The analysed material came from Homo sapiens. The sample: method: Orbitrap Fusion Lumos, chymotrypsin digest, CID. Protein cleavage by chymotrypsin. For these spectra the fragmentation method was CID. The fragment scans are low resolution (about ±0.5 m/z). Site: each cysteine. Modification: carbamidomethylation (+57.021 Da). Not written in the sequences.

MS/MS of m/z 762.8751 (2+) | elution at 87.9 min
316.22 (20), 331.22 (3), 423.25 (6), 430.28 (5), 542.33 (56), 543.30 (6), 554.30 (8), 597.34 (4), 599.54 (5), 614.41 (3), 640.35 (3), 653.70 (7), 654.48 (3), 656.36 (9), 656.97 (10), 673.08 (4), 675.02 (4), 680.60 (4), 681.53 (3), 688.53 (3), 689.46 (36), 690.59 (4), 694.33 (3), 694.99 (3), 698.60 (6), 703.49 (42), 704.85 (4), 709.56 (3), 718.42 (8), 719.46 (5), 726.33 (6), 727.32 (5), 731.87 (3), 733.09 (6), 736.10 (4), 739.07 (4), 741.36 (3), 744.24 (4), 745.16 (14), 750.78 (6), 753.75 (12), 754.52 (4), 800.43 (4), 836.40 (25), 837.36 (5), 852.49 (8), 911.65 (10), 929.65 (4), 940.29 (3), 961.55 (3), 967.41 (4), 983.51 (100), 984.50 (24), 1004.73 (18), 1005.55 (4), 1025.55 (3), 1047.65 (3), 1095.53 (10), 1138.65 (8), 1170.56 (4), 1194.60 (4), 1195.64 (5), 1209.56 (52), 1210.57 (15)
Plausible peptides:
#1 GCLVKDYFPEPVT, 99%
PTMs: only the fixed ones | Molecular formula: C70H105N15O21S | Intensity explained: 66% | Neutral mass: 1523.736 Da | Cleavage: one end was not made by the enzyme
Fragment annotation:
316.22,y3
331.22,b3
430.28,b4
542.33,y5
543.30,y5 M+1
656.36,b6-NH3
689.46,y6
690.59,y6 M+1
703.49,b12 2+
753.75,prec-H2O 2+
836.40,b7
837.36,b7 M+1
852.49,y7
967.41,y8
983.51,b8
984.50,b8 M+1
1095.53,y9
1194.60,y10
1209.56,b10
1210.57,b10 M+1